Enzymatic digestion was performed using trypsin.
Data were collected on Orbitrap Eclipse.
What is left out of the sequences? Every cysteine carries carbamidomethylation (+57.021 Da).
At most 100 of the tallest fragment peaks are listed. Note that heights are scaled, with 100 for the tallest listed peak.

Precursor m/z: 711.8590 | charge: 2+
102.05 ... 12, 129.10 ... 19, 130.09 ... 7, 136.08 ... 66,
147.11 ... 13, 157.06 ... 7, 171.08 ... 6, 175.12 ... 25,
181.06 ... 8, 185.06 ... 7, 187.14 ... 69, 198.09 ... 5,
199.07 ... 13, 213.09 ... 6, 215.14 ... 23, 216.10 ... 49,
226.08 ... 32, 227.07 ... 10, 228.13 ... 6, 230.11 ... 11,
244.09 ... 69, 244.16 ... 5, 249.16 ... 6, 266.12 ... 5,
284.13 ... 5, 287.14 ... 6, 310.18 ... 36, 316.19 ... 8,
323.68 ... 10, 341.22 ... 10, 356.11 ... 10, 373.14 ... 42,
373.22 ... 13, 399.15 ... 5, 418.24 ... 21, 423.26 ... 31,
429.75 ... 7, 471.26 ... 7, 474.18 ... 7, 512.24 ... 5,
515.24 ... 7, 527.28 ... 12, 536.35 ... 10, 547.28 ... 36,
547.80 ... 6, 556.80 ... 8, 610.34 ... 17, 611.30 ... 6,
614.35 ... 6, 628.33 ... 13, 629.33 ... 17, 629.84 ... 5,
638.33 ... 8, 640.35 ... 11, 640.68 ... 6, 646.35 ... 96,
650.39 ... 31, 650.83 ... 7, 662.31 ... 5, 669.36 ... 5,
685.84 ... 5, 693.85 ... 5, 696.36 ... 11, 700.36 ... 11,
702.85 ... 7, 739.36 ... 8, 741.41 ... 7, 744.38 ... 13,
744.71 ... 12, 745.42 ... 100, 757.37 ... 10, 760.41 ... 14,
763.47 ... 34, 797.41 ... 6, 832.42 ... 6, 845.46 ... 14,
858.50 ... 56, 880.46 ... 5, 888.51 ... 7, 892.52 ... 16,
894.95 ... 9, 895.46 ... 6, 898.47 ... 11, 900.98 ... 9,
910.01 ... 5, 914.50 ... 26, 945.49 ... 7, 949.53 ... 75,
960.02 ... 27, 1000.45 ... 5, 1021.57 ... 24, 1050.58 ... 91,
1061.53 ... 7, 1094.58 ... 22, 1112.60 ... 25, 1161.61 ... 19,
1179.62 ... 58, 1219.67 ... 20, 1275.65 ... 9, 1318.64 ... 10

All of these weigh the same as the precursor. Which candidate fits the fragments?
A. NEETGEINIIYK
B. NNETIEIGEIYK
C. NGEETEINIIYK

Result: A, NEETGEINIIYK. A count of matched b and y ions gives 14 for A, 4 for B and 8 for C.

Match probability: 99%
Fragment ions: [(102.05, "immonium E"), (129.10, "y1-H2O"), (130.09, "y1-NH3"), (136.08, "immonium Y"), (147.11, "y1"), (216.10, "a2"), (226.08, "b2-H2O"), (227.07, "b2-NH3"), (244.09, "b2"), (310.18, "y2"), (341.22, "internal INI"), (356.11, "b3-NH3"), (373.14, "b3"), (423.26, "y3"), (474.18, "b4"), (536.35, "y4"), (650.39, "y5"), (702.85, "precursor-H2O 2+"), (763.47, "y6"), (892.52, "y7"), (949.53, "y8"), (1000.45, "b9"), (1050.58, "y9"), (1161.61, "y10-H2O"), (1179.62, "y10")]
Probable second peptide in the scan: TLTQGLKGDPTYLVVEKDR, 3+, precursor 711.73. Ions: y1 175.12, b2 215.14, b3 316.19, y3 418.24, y4 547.28, b6 614.35, y5 646.35, y6 745.42, y7 858.50, b9 914.50, y8 1021.57, b11 1112.60, y10 1219.67, b12 1275.65